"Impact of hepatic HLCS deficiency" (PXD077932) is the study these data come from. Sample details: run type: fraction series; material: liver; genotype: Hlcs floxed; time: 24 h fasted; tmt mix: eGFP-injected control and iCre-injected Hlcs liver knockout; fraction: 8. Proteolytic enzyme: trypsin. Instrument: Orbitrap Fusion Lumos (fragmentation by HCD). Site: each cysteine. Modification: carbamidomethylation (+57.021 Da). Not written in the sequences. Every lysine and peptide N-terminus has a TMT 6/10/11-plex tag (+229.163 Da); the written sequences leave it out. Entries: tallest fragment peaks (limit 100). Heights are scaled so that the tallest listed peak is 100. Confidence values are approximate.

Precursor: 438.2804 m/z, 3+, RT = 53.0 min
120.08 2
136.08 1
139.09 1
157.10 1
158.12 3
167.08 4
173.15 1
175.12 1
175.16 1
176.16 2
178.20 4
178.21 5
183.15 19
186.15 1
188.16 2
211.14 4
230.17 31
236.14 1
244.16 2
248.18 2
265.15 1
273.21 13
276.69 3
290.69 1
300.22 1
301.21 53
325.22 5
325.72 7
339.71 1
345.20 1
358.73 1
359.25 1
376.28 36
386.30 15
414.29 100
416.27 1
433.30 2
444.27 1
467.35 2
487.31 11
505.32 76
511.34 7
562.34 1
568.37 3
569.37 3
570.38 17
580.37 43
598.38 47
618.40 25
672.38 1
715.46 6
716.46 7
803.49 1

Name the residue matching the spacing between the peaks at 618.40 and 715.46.
With a residue mass of 97.05, proline (P) matches the gap of 97.06.

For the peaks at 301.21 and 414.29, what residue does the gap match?
The difference is 113.08, which corresponds to leucine or isoleucine (L/I), residue mass 113.08.

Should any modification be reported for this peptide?
Negative.

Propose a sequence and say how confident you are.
{"ALPSPIEK": "99%"}

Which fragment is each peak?
183.15: int LP-CO; 211.14: int LP; 230.17: whole tag; 244.16: y2-H2O++; 273.21: a1; 301.21: b1; 359.25: y1-NH3; 376.28: y1; 386.30: a2; 414.29: b2; 487.31: y2-H2O; 505.32: y2; 511.34: b3; 570.38: a4; 580.37: b4-H2O; 598.38: b4; 618.40: y3; 715.46: y4